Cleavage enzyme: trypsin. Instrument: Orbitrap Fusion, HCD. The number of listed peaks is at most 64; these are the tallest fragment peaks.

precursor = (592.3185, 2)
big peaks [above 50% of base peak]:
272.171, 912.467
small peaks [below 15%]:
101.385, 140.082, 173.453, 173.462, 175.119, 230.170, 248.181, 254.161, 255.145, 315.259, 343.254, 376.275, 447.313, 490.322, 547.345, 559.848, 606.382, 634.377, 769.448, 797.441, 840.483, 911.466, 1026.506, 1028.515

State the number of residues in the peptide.
The peptide has 8 residues.

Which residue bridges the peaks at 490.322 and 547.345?
Observed difference: 57.023. Matching residue: glycine (G). Residue mass: 57.021.

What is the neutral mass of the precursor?
Applying (m/z − 1.00728) × 2 yields 1182.622 Da.

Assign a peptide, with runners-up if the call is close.
1. (tmt)-IFGSYDPR: very strong

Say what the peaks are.
175.12: y1, 230.17: tag ion, 254.16: y2-H2O, 255.15: y2-NH3, 272.17: y2, 315.26: a1, 343.25: b1, 490.32: b2, 547.35: b3, 606.38: a4, 634.38: b4, 769.45: a5, 797.44: b5, 912.47: b6

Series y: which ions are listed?
y1 and y2.